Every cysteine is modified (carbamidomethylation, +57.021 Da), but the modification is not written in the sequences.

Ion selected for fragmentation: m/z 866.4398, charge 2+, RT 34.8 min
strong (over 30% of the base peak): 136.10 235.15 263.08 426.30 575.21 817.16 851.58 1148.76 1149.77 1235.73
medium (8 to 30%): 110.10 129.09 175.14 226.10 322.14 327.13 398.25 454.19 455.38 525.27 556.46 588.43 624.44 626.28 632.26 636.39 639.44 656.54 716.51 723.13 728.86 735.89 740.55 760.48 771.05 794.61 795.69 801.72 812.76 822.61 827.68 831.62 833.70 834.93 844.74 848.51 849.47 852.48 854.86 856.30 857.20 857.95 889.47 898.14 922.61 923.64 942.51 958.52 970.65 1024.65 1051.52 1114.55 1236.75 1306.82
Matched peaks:
imm. H 110.10
imm. Y 136.10
a2 235.15
b2 263.08
a3 398.25
b3 426.30
y4 454.19
y5 525.27
a5 556.46
y11^2 575.21
y6 626.28
y15^2 817.16
y8 851.58
y8 13C 852.48
y9 922.61
y9 13C 923.64
y10 1051.52
y11 1148.76
y11 13C 1149.77
y12 1235.73
y12 13C 1236.75
y13 1306.82
Match: VYYASPEAPQTAGHLK (99%)
Mods: none
Molecular formula: C79H118N20O24
Theoretical neutral mass: 1730.8628 Da
Bonds covered: 11 of 15
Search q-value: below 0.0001
Source protein: Transmembrane protein (TGME49_311230, A0A125YPQ0)
Organism: Toxoplasma gondii
Precursor neutral mass: 1730.865 Da

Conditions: Sample: Toxoplasma gondii. Protein digestion was performed with trypsin. These spectra were measured on Orbitrap Eclipse. Fragment m/z values are accurate only to about 0.5.